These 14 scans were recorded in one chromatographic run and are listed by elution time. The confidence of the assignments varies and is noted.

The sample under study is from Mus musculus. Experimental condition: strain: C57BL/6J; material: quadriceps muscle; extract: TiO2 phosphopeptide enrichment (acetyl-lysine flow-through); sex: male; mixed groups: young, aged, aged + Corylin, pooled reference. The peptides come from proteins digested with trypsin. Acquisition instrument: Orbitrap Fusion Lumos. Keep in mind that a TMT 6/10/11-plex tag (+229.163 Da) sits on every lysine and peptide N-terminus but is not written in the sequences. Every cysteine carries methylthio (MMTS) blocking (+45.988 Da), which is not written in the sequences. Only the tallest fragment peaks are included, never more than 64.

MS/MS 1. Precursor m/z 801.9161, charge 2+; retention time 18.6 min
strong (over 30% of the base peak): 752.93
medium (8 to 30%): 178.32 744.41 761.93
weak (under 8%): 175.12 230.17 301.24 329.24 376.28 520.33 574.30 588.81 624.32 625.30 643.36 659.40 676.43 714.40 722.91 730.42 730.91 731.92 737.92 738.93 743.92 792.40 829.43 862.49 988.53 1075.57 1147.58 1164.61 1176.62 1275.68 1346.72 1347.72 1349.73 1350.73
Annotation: 376.28 y1 +K, 520.33 y3 +GS, 676.43 y4 +R, 862.49 y6 +AD, 329.24 b1 +V, 659.40 y4-NH3, 988.53 y8-H3PO4, 1075.57 y9-H3PO4, 1176.62 y10-H3PO4, 588.81 y10-H3PO4²⁺, 643.36 b5-H3PO4, 714.40 b6-H3PO4, 829.43 b7-H3PO4, 301.24 a1, 752.93 parent-H3PO4²⁺, 230.17 cleaved tag
Leading candidate: VTSGS[Phospho]ADRGSK (0.70) or VTS[Phospho]GSADRGSK (0.20)
Localization is not certain.

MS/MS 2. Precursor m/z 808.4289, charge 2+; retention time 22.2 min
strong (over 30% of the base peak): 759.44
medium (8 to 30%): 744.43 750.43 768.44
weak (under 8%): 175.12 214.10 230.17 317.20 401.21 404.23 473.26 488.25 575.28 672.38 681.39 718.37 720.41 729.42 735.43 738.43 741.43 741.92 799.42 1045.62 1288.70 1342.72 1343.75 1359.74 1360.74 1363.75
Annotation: 175.12 y1 +R, 401.21 y3 +PE, 488.25 y4 +S, 575.28 y5 +S, 1045.62 y7 +LK, 317.20 b1 +S, 404.23 b2 +S, 473.26 b3-H3PO4, 1343.75 b9-H3PO4, 672.38 b9-H3PO4²⁺, 759.44 parent-H3PO4²⁺, 799.42 parent-H2O²⁺, 230.17 cleaved tag
Leading candidate: SSS[Phospho]LKSSPER (0.95)
Mods: phosphorylation on S3 | Elemental formula: C59[13C]8H117N16[15N]2O25P | Theoretical neutral mass: 1614.8384 Da | Order not shown by the fragments: L4-K5, P8-E9

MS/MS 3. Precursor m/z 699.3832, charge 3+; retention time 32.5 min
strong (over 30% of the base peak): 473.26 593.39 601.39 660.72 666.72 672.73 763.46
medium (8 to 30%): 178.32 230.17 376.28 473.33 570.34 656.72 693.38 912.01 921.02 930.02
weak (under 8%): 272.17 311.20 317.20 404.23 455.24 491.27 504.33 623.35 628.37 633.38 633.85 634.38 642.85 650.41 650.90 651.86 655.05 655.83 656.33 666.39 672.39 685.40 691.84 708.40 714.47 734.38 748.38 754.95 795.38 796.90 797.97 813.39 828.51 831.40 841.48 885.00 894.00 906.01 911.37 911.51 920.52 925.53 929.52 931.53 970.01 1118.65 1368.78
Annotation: 376.28 y1 +K, 504.33 y2 +Q, 601.39 y3 +P, 714.47 y4 +L, 828.51 y5 +N, 593.39 y6²⁺ +K, 650.90 y7²⁺ +D, 763.46 y9²⁺ +PQ, 317.20 b1 +S, 404.23 b2 +S, 911.37 b6, 691.84 b8²⁺ +KN, 748.38 b9²⁺ +L, 796.90 b10²⁺ +P, 754.95 y9-NH3²⁺, 797.97 y10-H3PO4²⁺, 841.48 y11-H3PO4²⁺, 473.26 b3-H3PO4, 813.39 b6-H3PO4, 642.85 b8-H3PO4²⁺, 666.72 parent-H3PO4³⁺, 693.38 parent-H2O³⁺, 925.53 internal PQDKNL, 230.17 cleaved tag
Leading candidate: SSS[Phospho]PQDKNLPQK (0.99)
Mods: phosphorylation on S3 | Elemental formula: C79[13C]12H154N20[15N]3O30P | Theoretical neutral mass: 2095.1283 Da | Order not shown by the fragments: P4-Q5

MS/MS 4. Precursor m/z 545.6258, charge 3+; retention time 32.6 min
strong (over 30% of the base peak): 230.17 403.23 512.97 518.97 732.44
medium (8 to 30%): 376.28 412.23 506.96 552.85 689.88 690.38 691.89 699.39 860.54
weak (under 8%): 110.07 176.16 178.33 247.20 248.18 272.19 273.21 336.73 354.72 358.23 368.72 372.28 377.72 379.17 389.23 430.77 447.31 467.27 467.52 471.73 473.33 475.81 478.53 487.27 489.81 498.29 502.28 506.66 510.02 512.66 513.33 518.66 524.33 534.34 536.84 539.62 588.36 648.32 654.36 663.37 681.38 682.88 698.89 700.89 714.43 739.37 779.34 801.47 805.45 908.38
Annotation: 376.28 y1 +K, 447.31 y2 +A, 534.34 y3 +S, 732.44 y5 +PT, 379.17 b1 +C, 368.72 b2²⁺ +K, 714.43 y5-H2O, 801.47 y6-H3PO4, 805.45 b3-H3PO4, 403.23 b3-H3PO4²⁺, 502.28 b5-H3PO4²⁺, 512.97 parent-H3PO4³⁺, 539.62 parent-H2O³⁺, 230.17 cleaved tag
Leading candidate: CKS[Phospho]PTSAK (0.99)
Mods: phosphorylation on S3 | Elemental formula: C58[13C]12H123N13[15N]3O21PS2 | Theoretical neutral mass: 1633.8541 Da | Order not shown by the fragments: P4-T5

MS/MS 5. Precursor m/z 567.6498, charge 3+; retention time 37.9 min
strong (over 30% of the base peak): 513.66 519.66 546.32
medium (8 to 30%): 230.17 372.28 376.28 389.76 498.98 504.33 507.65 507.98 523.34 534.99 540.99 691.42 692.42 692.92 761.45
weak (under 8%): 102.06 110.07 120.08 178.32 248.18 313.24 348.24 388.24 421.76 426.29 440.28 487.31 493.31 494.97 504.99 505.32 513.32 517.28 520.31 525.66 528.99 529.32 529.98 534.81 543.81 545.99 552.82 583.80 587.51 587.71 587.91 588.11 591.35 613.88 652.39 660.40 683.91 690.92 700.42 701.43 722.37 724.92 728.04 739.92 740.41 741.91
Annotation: 376.28 y1 +K, 523.34 y2 +F, 660.40 y3 +H, 761.45 y4 +T, 613.88 y8-H3PO4²⁺, 426.29 b2-CH4SO, 421.76 b5-H3PO4²⁺, 534.99 parent-H3PO4³⁺, 546.32 parent-CH4SO³⁺, 110.07 imm H, 120.08 imm F, 230.17 cleaved tag
Leading candidate: M[Oxidation]IIRT[Phospho]THFK (0.98)
Mods: oxidation on M1 and phosphorylation on T5 | Elemental formula: C68[13C]8H128N17[15N]2O20PS | Theoretical neutral mass: 1699.9250 Da | Order not shown by the fragments: M1-T5

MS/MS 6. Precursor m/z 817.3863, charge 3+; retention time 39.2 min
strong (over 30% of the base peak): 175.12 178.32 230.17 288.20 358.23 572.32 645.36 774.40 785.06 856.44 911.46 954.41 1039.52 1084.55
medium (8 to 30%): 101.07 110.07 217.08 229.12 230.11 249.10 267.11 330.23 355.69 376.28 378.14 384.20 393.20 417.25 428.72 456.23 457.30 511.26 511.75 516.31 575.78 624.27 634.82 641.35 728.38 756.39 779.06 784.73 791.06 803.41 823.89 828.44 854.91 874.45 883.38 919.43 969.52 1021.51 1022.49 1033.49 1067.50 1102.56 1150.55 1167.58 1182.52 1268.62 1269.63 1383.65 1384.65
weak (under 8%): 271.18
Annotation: 175.12 y1 +R, 288.20 y2 +L, 417.25 y3 +E, 516.31 y4 +V, 645.36 y5 +E, 774.40 y6 +E, 911.46 y7 +H, 456.23 y7²⁺, 1039.52 y8 +Q, 1167.58 y9 +Q, 1268.62 y10 +T, 634.82 y10²⁺, 1383.65 y11 +D, 358.23 b1 +Q, 457.30 b2 +V, 572.32 b3 +D, 883.38 b6 +S[Phospho]SG, 954.41 b7 +A, 1067.50 b8 +I, 1182.52 b9 +D, 271.18 y2-NH3, 756.39 y6-H2O, 1021.51 y8-H2O, 1022.49 y8-NH3, 511.26 y8-H2O²⁺, 511.75 y8-NH3²⁺, 1150.55 y9-NH3, 575.78 y9-NH3²⁺, 641.35 b4-H3PO4, 728.38 b5-H3PO4, 856.44 b7-H3PO4, 969.52 b8-H3PO4, 1084.55 b9-H3PO4, 330.23 a1, 784.73 parent-H3PO4³⁺, 217.08 internal DT, 229.12 internal ID, 230.11 internal TQ, 249.10 internal HE-H2O, 267.11 internal HE, 101.07 imm Q, 110.07 imm H, 230.17 cleaved tag, 1269.63 y10 M+1, 1384.65 y11 M+1
Leading candidate: QVDS[Phospho]SGAIDTQQHEEVELR (0.80) or QVDSS[Phospho]GAIDTQQHEEVELR (0.15)
Localization is not certain.

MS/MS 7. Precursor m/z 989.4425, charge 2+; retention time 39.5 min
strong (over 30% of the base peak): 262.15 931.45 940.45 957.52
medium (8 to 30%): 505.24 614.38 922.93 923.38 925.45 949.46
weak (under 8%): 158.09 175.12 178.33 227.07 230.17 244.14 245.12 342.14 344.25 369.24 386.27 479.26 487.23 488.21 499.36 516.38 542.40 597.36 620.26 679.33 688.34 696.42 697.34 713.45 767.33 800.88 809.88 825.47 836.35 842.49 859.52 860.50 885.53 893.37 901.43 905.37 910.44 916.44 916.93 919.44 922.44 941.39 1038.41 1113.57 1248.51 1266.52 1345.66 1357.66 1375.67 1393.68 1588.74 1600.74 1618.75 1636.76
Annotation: 175.12 y1 +R, 262.15 y2 +S, 505.24 y4 +QD, 620.26 y5 +D, 767.33 y6 +F, 386.27 b1 +R, 499.36 b2 +L, 614.38 b3 +D, 713.45 b4 +V, 842.49 b5 +E, 957.52 b6 +D, 158.09 y1-NH3, 244.14 y2-H2O, 245.12 y2-NH3, 487.23 y4-H2O, 488.21 y4-NH3, 836.35 y7-H3PO4, 923.38 y8-H3PO4, 1038.41 y9-H3PO4, 1266.52 y11-H3PO4, 597.36 b3-NH3, 696.42 b4-NH3, 825.47 b5-NH3, 1113.57 b8-H3PO4, 1375.67 b10-H3PO4, 688.34 b10-H3PO4²⁺, 1618.75 b12-H3PO4, 809.88 b12-H3PO4²⁺, 893.37 b13-H2O²⁺, 940.45 parent-H3PO4²⁺, 230.17 cleaved tag
Leading candidate: RLDVEDSS[Phospho]FDQDSR (0.90) or RLDVEDS[Phospho]SFDQDSR (0.10)
Localization is not certain.
Mods: phosphorylation on S8 | Elemental formula: C75[13C]4H126N22[15N]O34P | Theoretical neutral mass: 1976.8680 Da | Order not shown by the fragments: S7-S8, Q11-D12

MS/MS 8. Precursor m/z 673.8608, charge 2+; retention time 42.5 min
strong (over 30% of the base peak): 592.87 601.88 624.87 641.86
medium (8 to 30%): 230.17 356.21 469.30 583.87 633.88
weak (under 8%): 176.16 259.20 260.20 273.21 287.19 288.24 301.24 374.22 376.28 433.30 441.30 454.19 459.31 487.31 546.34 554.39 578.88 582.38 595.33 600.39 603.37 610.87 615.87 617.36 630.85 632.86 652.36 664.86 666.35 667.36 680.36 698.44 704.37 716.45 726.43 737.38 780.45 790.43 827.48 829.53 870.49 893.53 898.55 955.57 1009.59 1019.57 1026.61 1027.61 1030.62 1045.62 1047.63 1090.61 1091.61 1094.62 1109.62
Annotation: 376.28 y1 +K, 667.36 y4 +GSM[Oxidation], 780.45 y5 +L, 893.53 y6 +L, 287.19 b1 +G, 454.19 b2 +S[Phospho], 680.36 b4 +LL, 737.38 b5 +G, 459.31 y2-CH4SO, 546.34 y3-CH4SO, 603.37 y4-CH4SO, 716.45 y5-CH4SO, 829.53 y6-CH4SO, 356.21 b2-H3PO4, 469.30 b3-H3PO4, 582.38 b4-H3PO4, 726.43 b6-H3PO4, 259.20 a1, 652.36 a4, 624.87 parent-H3PO4²⁺, 641.86 parent-CH4SO²⁺, 664.86 parent-H2O²⁺, 230.17 cleaved tag
Leading candidate: GS[Phospho]LLGSM[Oxidation]K (0.99)
Mods: phosphorylation on S2 and oxidation on M7 | Elemental formula: C49[13C]8H102N11[15N]2O19PS | Theoretical neutral mass: 1345.7082 Da | Order not shown by the fragments: S6-M7

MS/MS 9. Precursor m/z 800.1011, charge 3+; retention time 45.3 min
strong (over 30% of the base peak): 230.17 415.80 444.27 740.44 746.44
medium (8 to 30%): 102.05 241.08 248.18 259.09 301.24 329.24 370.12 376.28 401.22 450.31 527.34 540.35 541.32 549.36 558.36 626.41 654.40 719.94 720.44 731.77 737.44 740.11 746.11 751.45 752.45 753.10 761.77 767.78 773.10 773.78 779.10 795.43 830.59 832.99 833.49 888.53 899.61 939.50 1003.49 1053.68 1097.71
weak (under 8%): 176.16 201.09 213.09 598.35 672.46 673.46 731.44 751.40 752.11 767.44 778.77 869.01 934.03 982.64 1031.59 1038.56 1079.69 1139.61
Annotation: 376.28 y1 +K, 830.59 y3 +PK, 415.80 y3²⁺, 598.35 y6²⁺ +PTS[Phospho], 329.24 b1 +V, 444.27 b2 +D, 541.32 b3 +P, 654.40 b4 +I, 1003.49 b7 +M[Oxidation]SD, 899.61 y4-H3PO4, 450.31 y4-H3PO4²⁺, 1097.71 y6-H3PO4, 549.36 y6-H3PO4²⁺, 737.44 b5-CH4SO, 939.50 b7-CH4SO, 1038.56 b8-CH4SO, 1139.61 b9-CH4SO, 301.24 a1, 626.41 a4, 767.44 parent-H3PO4³⁺, 778.77 parent-CH4SO³⁺, 230.17 cleaved tag
Leading candidate: VDPIM[Oxidation]SDVTPTS[Phospho]PKK (0.99)
Mods: oxidation on M5 and phosphorylation on S12 | Elemental formula: C94[13C]12H180N20[15N]3O34PS | Theoretical neutral mass: 2397.2835 Da | Order not shown by the fragments: M5-D7, V8-T9, P10-S12, P13-K14

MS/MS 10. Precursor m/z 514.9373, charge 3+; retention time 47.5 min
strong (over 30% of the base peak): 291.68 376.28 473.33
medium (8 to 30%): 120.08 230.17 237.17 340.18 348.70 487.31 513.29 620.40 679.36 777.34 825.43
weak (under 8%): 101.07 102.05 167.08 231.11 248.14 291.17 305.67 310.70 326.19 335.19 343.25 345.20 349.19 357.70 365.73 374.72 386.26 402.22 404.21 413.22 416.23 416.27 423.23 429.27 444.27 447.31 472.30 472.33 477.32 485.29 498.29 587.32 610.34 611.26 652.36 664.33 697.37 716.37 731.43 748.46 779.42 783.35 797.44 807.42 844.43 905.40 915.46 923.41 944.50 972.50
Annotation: 376.28 y1 +K, 473.33 y2 +P, 237.17 y2²⁺, 620.40 y3 +F, 310.70 y3²⁺, 748.46 y4 +Q, 345.20 b1 +D, 444.27 b2 +V, 611.26 b3 +S[Phospho], 923.41 b6 +PSQ, 731.43 y4-NH3, 513.29 b3-H3PO4, 610.34 b4-H3PO4, 697.37 b5-H3PO4, 777.34 b5-H2O, 825.43 b6-H3PO4, 905.40 b6-H2O, 972.50 b7-H3PO4, 416.27 a2, 101.07 imm Q, 120.08 imm F, 230.17 cleaved tag
Leading candidate: DVS[Phospho]PSQFPK (0.99)
Mods: phosphorylation on S3 | Elemental formula: C61[13C]8H110N13[15N]2O22P | Theoretical neutral mass: 1541.7897 Da | Order not shown by the fragments: P4-S5

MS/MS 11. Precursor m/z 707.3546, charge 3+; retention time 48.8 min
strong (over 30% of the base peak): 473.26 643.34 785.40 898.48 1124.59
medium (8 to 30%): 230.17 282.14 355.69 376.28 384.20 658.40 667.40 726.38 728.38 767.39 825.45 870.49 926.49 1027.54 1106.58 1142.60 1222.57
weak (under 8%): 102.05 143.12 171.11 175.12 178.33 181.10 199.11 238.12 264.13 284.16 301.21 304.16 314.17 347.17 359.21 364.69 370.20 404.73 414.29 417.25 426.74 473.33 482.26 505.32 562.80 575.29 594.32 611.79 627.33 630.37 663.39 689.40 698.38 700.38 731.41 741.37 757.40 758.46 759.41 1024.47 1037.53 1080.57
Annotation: 175.12 y1 +R, 304.16 y2 +E, 417.25 y3 +I, 643.34 y5 +PE, 1024.47 y8 +TVT[Phospho], 1222.57 y10 +PT, 611.79 y10²⁺, 359.21 b1 +E, 473.26 b2 +N, 627.33 b4 +PG, 728.38 b5 +T, 785.40 b6 +G, 898.48 b7 +I, 726.38 y6-H3PO4, 825.45 y7-H3PO4, 926.49 y8-H3PO4, 1027.54 y9-H3PO4, 1124.59 y10-H3PO4, 562.80 y10-H3PO4²⁺, 698.38 y13-H3PO4²⁺, 767.39 b6-H2O, 700.38 a5, 757.40 a6, 870.49 a7, 143.12 internal GI-CO, 171.11 internal GI, 181.10 internal PT-H2O, 199.11 internal PT, 102.05 imm E, 230.17 cleaved tag
Leading candidate: ENPGTGIPTTVT[Phospho]PEIER (0.99)
Mods: phosphorylation on T12 | Elemental formula: C85[13C]4H148N22[15N]O34P | Theoretical neutral mass: 2119.0401 Da | Order not shown by the fragments: P3-G4, P8-T9, T10-T12, P13-E14

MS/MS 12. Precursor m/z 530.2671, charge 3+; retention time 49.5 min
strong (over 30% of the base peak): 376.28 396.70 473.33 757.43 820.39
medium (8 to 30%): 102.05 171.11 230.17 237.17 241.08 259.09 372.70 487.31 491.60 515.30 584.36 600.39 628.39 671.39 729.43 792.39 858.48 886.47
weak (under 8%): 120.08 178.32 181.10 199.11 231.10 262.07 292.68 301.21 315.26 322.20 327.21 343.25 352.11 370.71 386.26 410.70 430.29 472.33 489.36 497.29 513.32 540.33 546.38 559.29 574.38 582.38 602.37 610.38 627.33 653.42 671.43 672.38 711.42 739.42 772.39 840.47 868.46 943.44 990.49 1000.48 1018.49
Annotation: 376.28 y1 +K, 473.33 y2 +P, 237.17 y2²⁺, 574.38 y3 +T, 671.43 y4 +P, 343.25 b1 +L, 430.29 b2 +S, 602.37 b4 +TA, 653.42 y4-H2O, 327.21 y4-H2O²⁺, 513.32 b3-H2O, 584.36 b4-H2O, 671.39 b5-H3PO4, 820.39 b6-H3PO4, 1018.49 b8-H3PO4, 315.26 a1, 171.11 internal PT-CO, 181.10 internal PT-H2O, 199.11 internal PT, 230.17 cleaved tag
Leading candidate: LSTAS[Phospho]CPTPK (0.75) or LST[Phospho]ASCPTPK (0.25)
Localization is not certain.

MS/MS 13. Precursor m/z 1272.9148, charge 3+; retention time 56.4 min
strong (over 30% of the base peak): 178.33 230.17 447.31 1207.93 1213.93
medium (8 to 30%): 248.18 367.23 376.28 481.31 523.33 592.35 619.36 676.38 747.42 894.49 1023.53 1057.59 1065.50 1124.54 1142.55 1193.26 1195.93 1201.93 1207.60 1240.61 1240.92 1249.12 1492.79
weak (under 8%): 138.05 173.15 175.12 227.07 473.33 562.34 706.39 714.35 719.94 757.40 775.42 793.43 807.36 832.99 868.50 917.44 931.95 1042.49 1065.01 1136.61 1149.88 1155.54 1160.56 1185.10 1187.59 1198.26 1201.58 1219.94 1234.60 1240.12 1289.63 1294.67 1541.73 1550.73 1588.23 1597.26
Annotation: 376.28 y1 +K, 447.31 y2 +A, 562.34 y3 +D, 619.36 y4 +G, 676.38 y5 +G, 747.42 y6 +A, 894.49 y7 +F, 1023.53 y8 +E, 1136.61 y9 +L, 1492.79 y13, 367.23 b1 +H, 523.33 b2 +R, 1240.12 y22-H3PO4²⁺, 592.35 b3-H2O, 706.39 b4-H2O, 793.43 b5-H3PO4, 1142.55 b8-H3PO4, 714.35 b10-H3PO4²⁺, 230.17 cleaved tag
Leading candidate: HRSNS[Phospho]FSDEREFSAPST[Phospho]PTGTLEFAGGDAK (0.15) or HRS[Phospho]NSFSDEREFSAPST[Phospho]PTGTLEFAGGDAK (0.10) or HRSNSFS[Phospho]DEREFSAPST[Phospho]PTGTLEFAGGDAK (0.10) or HRSNSFSDEREFSAPS[Phospho]T[Phospho]PTGTLEFAGGDAK (0.10) or anything else (0.55)
Localization is not certain.

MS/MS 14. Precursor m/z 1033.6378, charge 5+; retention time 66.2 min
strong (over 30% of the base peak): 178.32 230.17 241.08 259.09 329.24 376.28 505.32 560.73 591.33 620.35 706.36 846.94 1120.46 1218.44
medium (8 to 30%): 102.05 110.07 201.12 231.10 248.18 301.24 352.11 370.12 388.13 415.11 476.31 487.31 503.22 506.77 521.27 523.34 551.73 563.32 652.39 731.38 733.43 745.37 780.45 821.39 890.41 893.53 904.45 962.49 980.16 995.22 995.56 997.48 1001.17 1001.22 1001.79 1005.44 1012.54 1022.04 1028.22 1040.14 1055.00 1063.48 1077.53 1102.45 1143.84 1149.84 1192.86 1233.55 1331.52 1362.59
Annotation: 376.28 y1 +K, 505.32 y2 +E, 620.35 y3 +D, 733.43 y4 +I, 962.49 y6 +ND, 1077.53 y7 +D, 846.94 y10²⁺ +KEE, 904.45 y11²⁺ +D, 997.48 y13²⁺ +AD, 1055.00 y14²⁺ +D, 1063.48 y21³⁺, 329.24 b1 +V, 476.31 b2 +F, 591.33 b3 +D, 706.36 b4 +D, 821.39 b5 +D, 1218.44 b8 +S[Phospho]DD, 1331.52 b9 +I, 487.31 y2-H2O, 890.41 b6-H3PO4, 1005.44 b7-H3PO4, 1120.46 b8-H3PO4, 1233.55 b9-H3PO4, 1362.59 b10-H3PO4, 301.24 a1, 231.10 internal EE-CO, 241.08 internal EE-H2O, 259.09 internal EE, 370.12 internal EEE-H2O, 388.13 internal EEE, 731.38 internal DEKE, 102.05 imm E, 230.17 cleaved tag
Leading candidate: VFDDDS[Phospho]DDIEEEEEADEKECEDADDKEEDNDIDEK (0.99)
Mods: phosphorylation on S6 | Elemental formula: C196[13C]16H324N43[15N]4O95PS2 | Theoretical neutral mass: 5163.1564 Da | Order not shown by the fragments: S6-D8, A15-E21, A23-D24, K26-E28, N30-D31